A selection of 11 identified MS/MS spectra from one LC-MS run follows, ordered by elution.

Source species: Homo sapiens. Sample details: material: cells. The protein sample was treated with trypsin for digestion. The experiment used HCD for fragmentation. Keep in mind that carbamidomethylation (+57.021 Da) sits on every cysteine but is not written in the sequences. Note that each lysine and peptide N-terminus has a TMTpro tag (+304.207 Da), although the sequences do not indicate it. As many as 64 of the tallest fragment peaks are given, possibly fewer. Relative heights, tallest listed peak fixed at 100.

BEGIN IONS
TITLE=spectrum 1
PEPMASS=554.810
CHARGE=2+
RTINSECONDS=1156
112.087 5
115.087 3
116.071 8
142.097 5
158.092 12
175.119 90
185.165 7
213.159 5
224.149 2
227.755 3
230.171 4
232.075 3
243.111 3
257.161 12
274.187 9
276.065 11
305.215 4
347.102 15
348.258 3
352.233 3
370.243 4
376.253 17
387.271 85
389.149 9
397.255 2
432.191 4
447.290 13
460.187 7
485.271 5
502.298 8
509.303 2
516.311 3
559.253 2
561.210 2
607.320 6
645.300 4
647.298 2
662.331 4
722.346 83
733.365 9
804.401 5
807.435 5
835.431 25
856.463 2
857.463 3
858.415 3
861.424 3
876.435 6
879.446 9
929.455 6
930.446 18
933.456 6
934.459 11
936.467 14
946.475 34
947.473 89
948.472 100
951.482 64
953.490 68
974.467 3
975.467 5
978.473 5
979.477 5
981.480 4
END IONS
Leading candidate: AACDLVR [almost certain]
Theoretical neutral mass: 1107.6031 Da
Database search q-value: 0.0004
Protein's organism: Homo sapiens
Peak identities: imm R-NH3 = 112.087; y1-NH3 = 158.092; y1 = 175.119; y2-NH3 = 257.161; y2 = 274.187; whole tag = 305.215; int. ACD = 347.102; a1 = 348.258; y3-NH3 = 370.243; b1 = 376.253; y3 = 387.271; int. CDL = 389.149; b2 = 447.290; int. ACDL = 460.187; y4-NH3 = 485.271; y4 = 502.298; b3 = 607.320; y5-NH3 = 645.300; y5 = 662.331; b4 = 722.346; y6 = 733.365; a5 = 807.435; b5 = 835.431

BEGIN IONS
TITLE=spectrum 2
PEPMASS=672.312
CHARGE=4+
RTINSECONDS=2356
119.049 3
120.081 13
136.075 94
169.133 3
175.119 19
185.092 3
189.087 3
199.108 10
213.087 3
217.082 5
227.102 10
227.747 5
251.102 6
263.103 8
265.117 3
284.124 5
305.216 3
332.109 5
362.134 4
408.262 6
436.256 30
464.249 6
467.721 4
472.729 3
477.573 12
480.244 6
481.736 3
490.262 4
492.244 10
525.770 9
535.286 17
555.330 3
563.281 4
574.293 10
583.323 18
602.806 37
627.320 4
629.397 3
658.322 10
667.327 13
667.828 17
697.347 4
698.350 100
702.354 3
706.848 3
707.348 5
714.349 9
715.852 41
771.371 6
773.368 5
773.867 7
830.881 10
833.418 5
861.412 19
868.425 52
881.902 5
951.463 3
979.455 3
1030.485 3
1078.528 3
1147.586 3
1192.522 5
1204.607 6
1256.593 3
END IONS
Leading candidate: MFDYTDDPEGPVM[Oxidation]PGSHSVER [highly likely]
Theoretical neutral mass: 2685.2012 Da
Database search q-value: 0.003
Protein's organism: Homo sapiens
Peak identities: imm F = 120.081; imm Y = 136.075; y1 = 175.119; int. DP-CO = 185.092; int. TD-CO = 189.087; int. PE-CO = 199.108; int. DP = 213.087; int. TD = 217.082; int. PE = 227.102; int. FD = 263.103; int. YT = 265.117; int. PEG = 284.124; whole tag = 305.216; int. TDD = 332.109; a1 = 408.262; b1 = 436.256; int. PEGPV = 480.244; y4 = 490.262; a2 = 555.330; b2 = 583.323; y5 = 627.320; b3 = 698.350; y6 = 714.349; y7 = 771.371; a4 = 833.418; b4 = 861.412; y8 = 868.425; y9-CH4SO = 951.463; y11-CH4SO = 1147.586; b7 = 1192.522; y12-CH4SO = 1204.607

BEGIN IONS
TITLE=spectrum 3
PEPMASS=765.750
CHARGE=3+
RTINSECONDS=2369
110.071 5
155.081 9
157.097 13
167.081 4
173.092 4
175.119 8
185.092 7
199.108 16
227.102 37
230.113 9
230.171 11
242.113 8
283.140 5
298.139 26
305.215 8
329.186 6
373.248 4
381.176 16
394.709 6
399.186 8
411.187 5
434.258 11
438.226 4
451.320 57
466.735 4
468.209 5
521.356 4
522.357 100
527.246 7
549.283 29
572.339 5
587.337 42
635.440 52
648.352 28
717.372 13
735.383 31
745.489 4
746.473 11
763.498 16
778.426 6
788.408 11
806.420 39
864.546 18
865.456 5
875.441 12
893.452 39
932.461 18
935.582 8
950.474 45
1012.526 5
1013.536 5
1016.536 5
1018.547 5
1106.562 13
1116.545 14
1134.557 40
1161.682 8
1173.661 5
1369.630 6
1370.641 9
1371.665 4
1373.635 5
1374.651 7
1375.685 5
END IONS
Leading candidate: EDVSASGPSPEATQLAK [almost certain]
Theoretical neutral mass: 2294.2251 Da
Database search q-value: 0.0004
Protein's organism: Homo sapiens
Peak identities: int. GP = 155.081; int. PS-CO = 157.097; int. PS-H2O = 167.081; int. AT = 173.092; int. PS = 185.092; int. PE-CO = 199.108; int. PE = 227.102; int. TQ = 230.113; int. SGP = 242.113; int. PEA = 298.139; whole tag = 305.215; int. PEAT = 399.186; int. PSPE = 411.187; b1 = 434.258; y1 = 451.320; y2 = 522.357; int. PEATQ = 527.246; b2 = 549.283; y8-H2O++ = 572.339; y3 = 635.440; b3 = 648.352; b4-H2O = 717.372; b4 = 735.383; y4-H2O = 745.489; y4-NH3 = 746.473; y4 = 763.498; a5 = 778.426; b5-H2O = 788.408; b5 = 806.420; y5 = 864.546; a6 = 865.456; b6-H2O = 875.441; b6 = 893.452; b7-H2O = 932.461; y6 = 935.582; b7 = 950.474; a9 = 1106.562; b9-H2O = 1116.545; b9 = 1134.557; y8 = 1161.682

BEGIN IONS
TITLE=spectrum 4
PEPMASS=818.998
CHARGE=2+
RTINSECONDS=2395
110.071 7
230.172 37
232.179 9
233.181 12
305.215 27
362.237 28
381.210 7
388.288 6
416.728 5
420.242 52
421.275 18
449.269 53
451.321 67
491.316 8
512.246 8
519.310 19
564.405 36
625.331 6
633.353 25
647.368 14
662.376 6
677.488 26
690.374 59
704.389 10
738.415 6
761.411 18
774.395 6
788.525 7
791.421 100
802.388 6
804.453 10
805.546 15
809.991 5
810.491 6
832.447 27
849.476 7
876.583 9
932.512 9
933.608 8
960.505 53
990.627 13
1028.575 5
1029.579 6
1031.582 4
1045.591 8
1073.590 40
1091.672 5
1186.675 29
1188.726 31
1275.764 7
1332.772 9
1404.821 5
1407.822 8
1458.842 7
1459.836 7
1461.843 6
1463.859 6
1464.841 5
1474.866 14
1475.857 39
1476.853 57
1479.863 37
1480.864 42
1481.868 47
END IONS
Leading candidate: GSPTGGAQLLK [almost certain]
Theoretical neutral mass: 1635.9805 Da
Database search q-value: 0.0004
Protein's organism: Homo sapiens
Peak identities: whole tag = 305.215; b1 = 362.237; a2 = 421.275; b2 = 449.269; y1 = 451.321; int. PTGGAQ = 512.246; y2 = 564.405; b4 = 647.368; y3 = 677.488; b5 = 704.389; b6 = 761.411; y4-NH3 = 788.525; a7 = 804.453; y4 = 805.546; prec-H2O++ = 809.991; prec-NH3++ = 810.491; b7 = 832.447; y5 = 876.583; a8 = 932.512; y6 = 933.608; b8 = 960.505; y7 = 990.627; a9 = 1045.591; b9 = 1073.590; y8 = 1091.672; b10 = 1186.675; y9 = 1188.726; y10 = 1275.764

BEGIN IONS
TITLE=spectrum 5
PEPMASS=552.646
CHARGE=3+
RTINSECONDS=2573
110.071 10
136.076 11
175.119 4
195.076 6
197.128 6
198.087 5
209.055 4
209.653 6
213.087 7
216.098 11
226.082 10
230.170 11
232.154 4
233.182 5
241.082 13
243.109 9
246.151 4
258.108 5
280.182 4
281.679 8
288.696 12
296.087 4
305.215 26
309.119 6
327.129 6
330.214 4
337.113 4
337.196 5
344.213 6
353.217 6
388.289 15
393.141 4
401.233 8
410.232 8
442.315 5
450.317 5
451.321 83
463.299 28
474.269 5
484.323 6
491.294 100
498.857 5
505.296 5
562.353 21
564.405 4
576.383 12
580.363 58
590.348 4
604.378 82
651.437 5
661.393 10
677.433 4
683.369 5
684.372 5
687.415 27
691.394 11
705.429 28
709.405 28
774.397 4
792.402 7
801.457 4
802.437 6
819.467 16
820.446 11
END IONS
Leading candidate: WLTNQEEK [almost certain]
Theoretical neutral mass: 1654.9176 Da
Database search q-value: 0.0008
Protein's organism: Homo sapiens
Peak identities: int. TN-H2O = 198.087; int. TN = 216.098; int. NQ = 243.109; int. QE = 258.108; y2-H2O++ = 281.679; whole tag = 305.215; y4-H2O++ = 410.232; y1 = 451.321; a1 = 463.299; b1 = 491.294; y2-H2O = 562.353; a2 = 576.383; y2 = 580.363; b2 = 604.378; a3 = 677.433; b3-H2O = 687.415; y3-H2O = 691.394; b3 = 705.429; y3 = 709.405; b4-H2O = 801.457; b4-NH3 = 802.437; b4 = 819.467

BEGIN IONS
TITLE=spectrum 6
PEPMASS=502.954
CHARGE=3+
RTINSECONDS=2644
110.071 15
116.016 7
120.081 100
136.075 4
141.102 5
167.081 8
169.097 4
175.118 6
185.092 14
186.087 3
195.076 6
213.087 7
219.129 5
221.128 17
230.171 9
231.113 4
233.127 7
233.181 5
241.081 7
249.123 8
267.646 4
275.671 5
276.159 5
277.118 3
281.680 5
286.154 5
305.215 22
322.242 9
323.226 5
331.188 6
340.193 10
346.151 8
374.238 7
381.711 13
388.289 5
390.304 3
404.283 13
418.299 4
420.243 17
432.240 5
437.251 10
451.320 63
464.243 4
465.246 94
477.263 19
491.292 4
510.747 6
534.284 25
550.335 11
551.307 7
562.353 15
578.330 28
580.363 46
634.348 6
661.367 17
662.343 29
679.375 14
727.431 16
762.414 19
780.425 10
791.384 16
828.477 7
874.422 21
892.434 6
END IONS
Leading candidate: CITTFEK [almost certain]
Theoretical neutral mass: 1505.8409 Da
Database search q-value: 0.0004
Protein's organism: Homo sapiens
Peak identities: imm F = 120.081; int. TF-CO = 221.128; int. TF-H2O = 231.113; int. TF = 249.123; int. FE = 277.118; y2-H2O++ = 281.680; whole tag = 305.215; a1 = 437.251; y1 = 451.320; b1 = 465.246; a2 = 550.335; y2-H2O = 562.353; b2 = 578.330; y2 = 580.363; b3-H2O = 661.367; b3 = 679.375; y3 = 727.431; b4-H2O = 762.414; b4 = 780.425; y4 = 828.477

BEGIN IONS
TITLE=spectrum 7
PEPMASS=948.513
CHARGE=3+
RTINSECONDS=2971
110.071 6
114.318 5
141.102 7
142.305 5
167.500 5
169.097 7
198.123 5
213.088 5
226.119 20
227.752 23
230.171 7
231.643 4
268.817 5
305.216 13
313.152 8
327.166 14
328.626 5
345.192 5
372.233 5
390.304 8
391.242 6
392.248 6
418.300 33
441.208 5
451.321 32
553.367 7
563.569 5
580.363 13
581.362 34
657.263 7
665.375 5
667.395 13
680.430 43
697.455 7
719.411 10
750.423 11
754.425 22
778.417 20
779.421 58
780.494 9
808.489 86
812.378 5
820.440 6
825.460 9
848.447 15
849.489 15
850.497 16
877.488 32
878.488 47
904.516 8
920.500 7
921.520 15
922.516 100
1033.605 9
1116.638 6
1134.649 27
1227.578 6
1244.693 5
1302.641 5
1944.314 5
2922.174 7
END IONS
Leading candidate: IYVQPQTPQSQM[Oxidation]SLPASSEK [almost certain]
Theoretical neutral mass: 2842.5032 Da
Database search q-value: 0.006
Protein's organism: Homo sapiens
Peak identities: int. PA-CO = 141.102; int. PA = 169.097; int. QP-CO = 198.123; int. QP = 226.119; whole tag = 305.216; int. PQS = 313.152; int. PQT = 327.166; a1 = 390.304; b1 = 418.300; int. PQSQ = 441.208; y1 = 451.321; a2 = 553.367; y2 = 580.363; b2 = 581.362; y3 = 667.395; b3 = 680.430; y4 = 754.425; a4 = 780.494; b4 = 808.489; y5 = 825.460; y6 = 922.516; b6 = 1033.605; b7-H2O = 1116.638; b7 = 1134.649

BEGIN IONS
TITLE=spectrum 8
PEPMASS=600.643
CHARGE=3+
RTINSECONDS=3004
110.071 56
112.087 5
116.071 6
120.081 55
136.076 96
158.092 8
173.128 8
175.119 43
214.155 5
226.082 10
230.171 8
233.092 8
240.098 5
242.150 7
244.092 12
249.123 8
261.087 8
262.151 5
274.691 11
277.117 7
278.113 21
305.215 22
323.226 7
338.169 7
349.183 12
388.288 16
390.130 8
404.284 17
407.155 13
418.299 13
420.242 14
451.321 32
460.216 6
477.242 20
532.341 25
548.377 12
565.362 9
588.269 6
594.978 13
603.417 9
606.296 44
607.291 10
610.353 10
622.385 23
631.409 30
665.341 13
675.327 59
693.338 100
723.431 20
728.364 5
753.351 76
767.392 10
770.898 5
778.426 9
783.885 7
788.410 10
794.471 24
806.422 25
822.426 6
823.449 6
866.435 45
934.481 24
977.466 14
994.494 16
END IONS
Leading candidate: DGESLQLFEQSSR [almost certain]
Theoretical neutral mass: 1798.9022 Da
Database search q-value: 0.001
Protein's organism: Homo sapiens
Peak identities: imm R-NH3 = 112.087; imm F = 120.081; y1-NH3 = 158.092; y1 = 175.119; int. LQ-CO = 214.155; int. LQ = 242.150; int. FE-CO = 249.123; y2 = 262.151; int. FE = 277.117; whole tag = 305.215; y3 = 349.183; b1 = 420.242; y4-NH3 = 460.216; y4 = 477.242; y5-H2O = 588.269; a4 = 665.341; b4-H2O = 675.327; b4 = 693.338; y6 = 753.351; a5 = 778.426; b5-H2O = 788.410; b5 = 806.422; y7 = 866.435; b6 = 934.481; y8-NH3 = 977.466; y8 = 994.494

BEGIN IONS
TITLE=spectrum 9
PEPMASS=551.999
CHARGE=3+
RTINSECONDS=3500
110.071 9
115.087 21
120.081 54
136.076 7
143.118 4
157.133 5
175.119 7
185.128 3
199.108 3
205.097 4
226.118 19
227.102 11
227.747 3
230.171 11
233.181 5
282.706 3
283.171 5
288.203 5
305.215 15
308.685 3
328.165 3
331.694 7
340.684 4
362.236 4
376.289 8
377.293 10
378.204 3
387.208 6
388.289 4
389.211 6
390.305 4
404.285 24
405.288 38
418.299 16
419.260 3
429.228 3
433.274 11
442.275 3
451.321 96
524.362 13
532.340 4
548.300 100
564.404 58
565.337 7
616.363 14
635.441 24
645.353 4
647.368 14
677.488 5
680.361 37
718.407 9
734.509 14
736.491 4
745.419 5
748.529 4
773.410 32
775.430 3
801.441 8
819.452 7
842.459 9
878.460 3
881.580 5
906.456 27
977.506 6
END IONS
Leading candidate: IM[Oxidation]DPEIALK [almost certain]
Theoretical neutral mass: 1652.9668 Da
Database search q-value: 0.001
Protein's organism: Homo sapiens
Peak identities: y2++ = 282.706; whole tag = 305.215; a1 = 390.305; b1 = 418.299; y1 = 451.321; y2 = 564.404; b2 = 565.337; b3-CH4SO = 616.363; y3 = 635.441; b3 = 680.361; y4 = 748.529; b5-CH4SO = 842.459; a5 = 878.460; b5 = 906.456

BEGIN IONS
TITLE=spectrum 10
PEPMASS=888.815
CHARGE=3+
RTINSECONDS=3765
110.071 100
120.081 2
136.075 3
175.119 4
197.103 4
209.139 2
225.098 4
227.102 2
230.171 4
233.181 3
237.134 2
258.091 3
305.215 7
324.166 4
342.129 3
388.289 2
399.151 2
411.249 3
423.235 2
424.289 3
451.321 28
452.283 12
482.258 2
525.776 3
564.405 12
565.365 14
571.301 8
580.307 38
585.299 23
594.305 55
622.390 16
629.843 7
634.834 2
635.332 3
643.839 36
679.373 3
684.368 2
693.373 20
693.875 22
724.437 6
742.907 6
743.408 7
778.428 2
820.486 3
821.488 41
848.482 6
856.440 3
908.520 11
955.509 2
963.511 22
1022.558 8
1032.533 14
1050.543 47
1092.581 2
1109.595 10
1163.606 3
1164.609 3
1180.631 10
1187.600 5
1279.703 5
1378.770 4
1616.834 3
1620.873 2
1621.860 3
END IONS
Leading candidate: FLGPEDSHVVVASNSPCLK [almost certain]
Theoretical neutral mass: 2663.4238 Da
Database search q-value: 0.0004
Protein's organism: Homo sapiens
Peak identities: imm H = 110.071; imm F = 120.081; int. SH-CO = 197.103; int. HV-CO = 209.139; int. SH = 225.098; int. PE = 227.102; int. HV = 237.134; int. PC = 258.091; whole tag = 305.215; int. SHV = 324.166; int. PED = 342.129; int. GPED = 399.151; y4++ = 411.249; int. SHVV = 423.235; a1 = 424.289; y1 = 451.321; b1 = 452.283; y2 = 564.405; b2 = 565.365; b8-H2O++ = 585.299; b8++ = 594.305; b3 = 622.390; b9-H2O++ = 634.834; b9-H2O++ iso1 = 635.332; b9++ = 643.839; b10-H2O++ = 684.368; b10++ = 693.373; b10++ iso1 = 693.875; y3 = 724.437; b11++ = 742.907; b11++ iso1 = 743.408; b12++ = 778.428; a5 = 820.486; y4 = 821.488; b5 = 848.482; y5 = 908.520; b6 = 963.511; y6 = 1022.558; b7-H2O = 1032.533; b7 = 1050.543; y7 = 1109.595; y8-NH3 = 1163.606; y8-NH3 iso1 = 1164.609; y8 = 1180.631; b8 = 1187.600; y9 = 1279.703; y10 = 1378.770

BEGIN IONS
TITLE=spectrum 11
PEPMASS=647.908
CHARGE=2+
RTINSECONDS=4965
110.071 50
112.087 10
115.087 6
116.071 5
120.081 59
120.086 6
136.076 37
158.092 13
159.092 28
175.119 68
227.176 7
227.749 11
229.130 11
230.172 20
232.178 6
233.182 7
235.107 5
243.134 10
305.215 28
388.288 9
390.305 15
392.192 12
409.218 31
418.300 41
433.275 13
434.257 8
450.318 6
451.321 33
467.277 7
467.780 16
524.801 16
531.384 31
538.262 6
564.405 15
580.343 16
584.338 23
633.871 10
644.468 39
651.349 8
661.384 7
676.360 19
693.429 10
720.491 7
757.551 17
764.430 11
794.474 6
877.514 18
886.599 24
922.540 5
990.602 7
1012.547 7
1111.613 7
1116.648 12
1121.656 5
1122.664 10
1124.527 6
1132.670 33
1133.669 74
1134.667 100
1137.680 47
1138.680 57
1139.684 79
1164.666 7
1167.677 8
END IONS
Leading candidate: LLILEYAR [almost certain]
Theoretical neutral mass: 1293.7981 Da
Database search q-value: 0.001
Protein's organism: Homo sapiens
Peak identities: imm R-NH3 = 112.087; imm Y = 136.076; y1-NH3 = 158.092; y1 = 175.119; y2-NH3 = 229.130; whole tag = 305.215; a1 = 390.305; y3-NH3 = 392.192; y3 = 409.218; b1 = 418.300; b2 = 531.384; y4 = 538.262; b3 = 644.468; y5 = 651.349; b4 = 757.551; y6 = 764.430; y7 = 877.514; b5 = 886.599